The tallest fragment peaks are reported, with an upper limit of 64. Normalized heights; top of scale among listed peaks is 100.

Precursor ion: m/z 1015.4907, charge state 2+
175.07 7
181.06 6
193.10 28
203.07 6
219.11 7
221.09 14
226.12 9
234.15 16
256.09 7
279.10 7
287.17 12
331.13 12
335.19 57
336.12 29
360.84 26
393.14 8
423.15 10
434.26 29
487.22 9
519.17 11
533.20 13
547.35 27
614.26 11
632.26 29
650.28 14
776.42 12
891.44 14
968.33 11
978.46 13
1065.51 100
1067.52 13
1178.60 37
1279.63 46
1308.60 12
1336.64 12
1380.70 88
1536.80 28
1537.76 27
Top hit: GYDSAGVTTISSDNDLVTSK
Probability correct: 99%
Next best: nothing close
Elemental formula: C84H136N22O36 | Monoisotopic mass: 2028.9488 Da | Precursor mass error: +8.9 ppm | Bonds covered: 15 of 19 | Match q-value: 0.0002 | Species: Dictyostelium discoideum | Residues the ladder does not order: G1-Y2, G6-V7, N14-D15, S19-K20
Interpreted peaks: 234.15 y(2); 335.19 y(3); 434.26 y(4); 547.35 y(5); 776.42 y(7); 891.44 y(8); 978.46 y(9); 1065.51 y(10); 1178.60 y(11); 1279.63 y(12); 1380.70 y(13); 1536.80 y(15); 221.09 b(2); 336.12 b(3); 423.15 b(4); 650.28 b(7); 533.20 b(6)-H2O; 632.26 b(7)-H2O; 193.10 a(2); 175.07 internal SS; 203.07 internal DS; 279.10 internal YD; 331.13 internal DSAG

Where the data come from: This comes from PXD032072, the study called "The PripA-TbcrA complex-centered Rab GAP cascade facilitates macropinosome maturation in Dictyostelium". Species of origin: Dictyostelium discoideum. The study identifies the PripA-TbcrA complex acting as a Rab GAP cascade during macropinosome maturation in Dictyostelium. Proteins bound to PripA-GFP were pulled down with anti-GFP beads, separated by SDS-PAGE, and each lane was cut into three slices for LC-MS/MS. Anti-GFP immunoprecipitation from cell lysates, SDS-PAGE, lane cut into three slices, in-gel trypsin digestion; Easy-nLC1000 C18 120 min gradient, Q Exactive top-15 DDA HCD. The proteins had been digested by trypsin. Note that the data were acquired on Q Exactive with HCD fragmentation.